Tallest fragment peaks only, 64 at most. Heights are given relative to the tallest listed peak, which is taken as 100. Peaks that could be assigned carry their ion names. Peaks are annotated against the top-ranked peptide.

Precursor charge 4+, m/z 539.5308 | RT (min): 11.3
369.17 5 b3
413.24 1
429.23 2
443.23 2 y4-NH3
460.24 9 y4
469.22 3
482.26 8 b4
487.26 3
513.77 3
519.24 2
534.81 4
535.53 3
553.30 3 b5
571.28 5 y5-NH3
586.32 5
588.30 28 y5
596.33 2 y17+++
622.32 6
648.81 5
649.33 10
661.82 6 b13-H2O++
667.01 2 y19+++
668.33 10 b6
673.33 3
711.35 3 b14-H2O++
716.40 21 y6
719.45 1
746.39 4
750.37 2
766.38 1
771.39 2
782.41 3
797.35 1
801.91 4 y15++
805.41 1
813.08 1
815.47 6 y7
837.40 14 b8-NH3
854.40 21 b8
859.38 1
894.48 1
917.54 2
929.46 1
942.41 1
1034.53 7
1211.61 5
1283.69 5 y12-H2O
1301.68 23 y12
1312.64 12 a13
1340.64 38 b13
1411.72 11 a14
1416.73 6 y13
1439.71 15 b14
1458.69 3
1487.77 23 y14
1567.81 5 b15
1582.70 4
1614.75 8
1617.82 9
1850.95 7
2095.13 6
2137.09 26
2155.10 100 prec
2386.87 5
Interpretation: RPDIADADSRAATVKQRPTS
Estimated probability: 99%
Precursor mass error: -9.3 ppm; Backbone bonds with an ion: 11 of 19; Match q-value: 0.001; Stretches of unproven order: P2-D3, S9-T13, R17-S20

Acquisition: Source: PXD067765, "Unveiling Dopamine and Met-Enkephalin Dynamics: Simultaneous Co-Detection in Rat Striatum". Origin (species): Rattus norvegicus. Conditions of this sample: material: striatal slice releasate; extract: C18 microbead capture. Measurement was carried out with no protease digestion. Source instrument: timsTOF Pro 2.